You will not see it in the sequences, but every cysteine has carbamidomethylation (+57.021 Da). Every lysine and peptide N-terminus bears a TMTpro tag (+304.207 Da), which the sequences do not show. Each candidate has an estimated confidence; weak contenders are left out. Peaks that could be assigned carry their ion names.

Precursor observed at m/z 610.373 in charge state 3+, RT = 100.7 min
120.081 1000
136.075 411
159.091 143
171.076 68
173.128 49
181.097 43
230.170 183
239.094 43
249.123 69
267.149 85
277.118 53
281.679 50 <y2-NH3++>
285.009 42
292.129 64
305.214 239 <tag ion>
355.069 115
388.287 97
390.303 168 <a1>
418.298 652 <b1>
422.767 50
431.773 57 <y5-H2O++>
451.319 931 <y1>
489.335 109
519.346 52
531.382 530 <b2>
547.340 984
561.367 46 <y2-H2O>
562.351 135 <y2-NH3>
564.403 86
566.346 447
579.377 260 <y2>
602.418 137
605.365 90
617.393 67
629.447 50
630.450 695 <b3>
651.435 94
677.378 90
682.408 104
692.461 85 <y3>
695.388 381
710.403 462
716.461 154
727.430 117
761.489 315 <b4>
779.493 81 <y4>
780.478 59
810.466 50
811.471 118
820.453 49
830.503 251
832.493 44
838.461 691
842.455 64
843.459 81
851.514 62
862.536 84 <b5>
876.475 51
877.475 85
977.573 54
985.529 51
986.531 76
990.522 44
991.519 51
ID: LLVMTSTSLQK (confidence 99%)
Formula: C69[13C]14H147N15[15N]4O23S
Theoretical neutral mass: 1828.0989 Da
Matched intensity: 36%
Bonds covered: 9 of 10
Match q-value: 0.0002
Protein: Huntingtin-interacting protein 1-related protein (Hip1r, Q9JKY5)
Taxon: Mus musculus
Residues whose order the peaks leave open: S6-T7
Likely co-fragmented peptide: IEYQFFEDK, 3+, precursor 609.67. Ions: b2 547.340 | y2 566.346 | y3 695.388 | b3 710.403 | b4 838.461 | y4 842.455 | b5 985.529

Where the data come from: The sample was taken from Mus musculus. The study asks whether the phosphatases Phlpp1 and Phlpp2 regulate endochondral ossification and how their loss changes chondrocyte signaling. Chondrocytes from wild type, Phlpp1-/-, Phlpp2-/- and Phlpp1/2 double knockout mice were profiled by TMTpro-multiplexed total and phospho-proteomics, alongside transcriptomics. Recorded for this sample: material: chondrocytes; extract: total protein (unenriched); fraction: 04. The digesting enzyme was trypsin. Tandem mass spectra were obtained on Orbitrap Fusion Lumos.